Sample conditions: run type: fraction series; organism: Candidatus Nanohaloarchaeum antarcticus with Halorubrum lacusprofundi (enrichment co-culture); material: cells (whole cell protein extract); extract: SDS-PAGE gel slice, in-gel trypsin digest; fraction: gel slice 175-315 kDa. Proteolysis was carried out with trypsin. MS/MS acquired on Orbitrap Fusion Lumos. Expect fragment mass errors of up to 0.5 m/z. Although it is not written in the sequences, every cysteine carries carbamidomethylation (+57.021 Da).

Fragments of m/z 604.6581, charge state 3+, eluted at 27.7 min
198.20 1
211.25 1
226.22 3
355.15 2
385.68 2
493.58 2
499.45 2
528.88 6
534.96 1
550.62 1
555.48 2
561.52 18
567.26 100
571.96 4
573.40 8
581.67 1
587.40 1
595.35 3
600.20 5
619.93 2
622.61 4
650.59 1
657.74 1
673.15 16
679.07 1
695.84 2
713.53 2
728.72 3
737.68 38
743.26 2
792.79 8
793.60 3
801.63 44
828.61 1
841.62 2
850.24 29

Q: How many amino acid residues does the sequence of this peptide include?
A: It contains 17 residues.

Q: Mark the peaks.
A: 600.20 y6 | 713.53 y7 +I | 571.96 y11++ | 622.61 y12++ +T | 673.15 y13++ +T | 737.68 y14++ +E | 801.63 y15++ +Q | 850.24 y16++ +P | 567.26 y16+++ | 728.72 y14-H2O++

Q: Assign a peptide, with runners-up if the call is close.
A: {"IPQETTGTRDITGGLPR": "high"}

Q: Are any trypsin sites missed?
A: 1, namely after R9.

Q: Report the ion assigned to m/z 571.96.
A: The m/z 571.96 peak is y11++, meaning the last 11 residues (GTRDITGGLPR), charge 2+.

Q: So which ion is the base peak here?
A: Peak m/z 567.26 -> y16+++: the last 16 residues (PQETTGTRDITGGLPR), charge 3+.